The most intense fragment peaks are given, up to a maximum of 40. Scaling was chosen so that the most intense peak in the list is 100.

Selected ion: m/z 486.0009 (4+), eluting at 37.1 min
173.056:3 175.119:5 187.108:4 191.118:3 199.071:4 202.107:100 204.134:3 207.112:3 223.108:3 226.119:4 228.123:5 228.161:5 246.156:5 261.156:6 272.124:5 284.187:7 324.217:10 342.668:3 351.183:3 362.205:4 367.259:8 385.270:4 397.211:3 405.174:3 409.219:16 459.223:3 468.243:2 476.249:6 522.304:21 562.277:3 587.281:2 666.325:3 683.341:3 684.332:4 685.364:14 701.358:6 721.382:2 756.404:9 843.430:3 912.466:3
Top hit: GDVAFVK[+58.0055]HQTVPQNTGGK, 35%
Fragment ions: 173.056 b2, 187.108 y2-17, 204.134 y2, 261.156 y3, 272.124 b3, 342.668 y7-17(2+), 351.183 y7(2+), 362.205 y4, 459.223 y5-17, 476.249 y5, 562.277 b10-18(2+), 587.281 y6-17, 683.341 y7-18, 684.332 y7-17, 701.358 y7, 912.466 b8

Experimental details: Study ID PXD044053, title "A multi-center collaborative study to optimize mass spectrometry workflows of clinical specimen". In terms of species, the sample is from Homo sapiens. Enzyme: trypsin. Fragmented by HCD.